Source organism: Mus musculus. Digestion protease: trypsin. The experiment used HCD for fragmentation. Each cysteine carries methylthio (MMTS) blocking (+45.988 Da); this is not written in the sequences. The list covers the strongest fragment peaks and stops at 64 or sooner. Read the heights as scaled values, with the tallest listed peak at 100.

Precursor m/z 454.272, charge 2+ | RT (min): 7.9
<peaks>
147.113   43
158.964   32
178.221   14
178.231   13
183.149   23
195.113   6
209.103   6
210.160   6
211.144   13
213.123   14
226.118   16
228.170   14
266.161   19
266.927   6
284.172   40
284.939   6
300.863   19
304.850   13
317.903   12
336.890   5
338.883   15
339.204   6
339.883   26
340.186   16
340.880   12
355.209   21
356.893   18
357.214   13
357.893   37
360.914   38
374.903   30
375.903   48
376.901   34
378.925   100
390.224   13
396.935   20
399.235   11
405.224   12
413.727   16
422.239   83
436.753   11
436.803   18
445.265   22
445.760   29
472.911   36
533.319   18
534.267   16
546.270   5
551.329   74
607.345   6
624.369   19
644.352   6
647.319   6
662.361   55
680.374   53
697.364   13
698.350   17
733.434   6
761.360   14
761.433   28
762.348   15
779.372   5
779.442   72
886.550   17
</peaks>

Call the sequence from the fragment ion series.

The uncharged mass of the precursor at m/z 454.272 (2+) is 906.529 Da.

The y-ion series, read from the C-terminus, with a start of 19.018 (water plus a proton):
y1 147.113: +128.095 = K
y2 284.172: +137.059 = H
y3 355.209: +71.037 = A
y5 551.329: +196.120 = a gap that fits P + V (order open)
y6 680.374: +129.045 = E
y7 779.442: +99.068 = V
Gap from the last y ion to MH+: 128.09 = K

b ions: N-terminus first, starting mass one proton (1.007):
b2 228.170: +227.163 = a gap that fits K + V (order open)
b3 357.214: +129.044 = E
b(n) 624.369: +267.155 = an unassigned stretch
b(n) 761.433: +137.064 = H
Beyond the last b ion, up to the whole peptide (MH+, less water): 128.09 = K

That gives KVE[196.120 Da]AHK; these steps do not settle the rest.

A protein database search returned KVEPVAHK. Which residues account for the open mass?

PV weighs 196.121, for the gap of 196.120.
Peptide mass: 906.529 Da (calculated).

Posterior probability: 0.99
What each peak is:
147.113  y_1
210.160  b_2-H2O
211.144  b_2-NH3
228.170  b_2
266.161  y_2-H2O
284.172  y_2
339.204  b_3-H2O
340.186  b_3-NH3
355.209  y_3
357.214  b_3
390.224  y_7^2
405.224  internal PVAH
445.265  precursor-H2O^2
445.760  precursor-NH3^2
551.329  y_5
607.345  b_6-NH3
624.369  b_6
662.361  y_6-H2O
680.374  y_6
733.434  a_7
761.433  b_7
779.442  y_7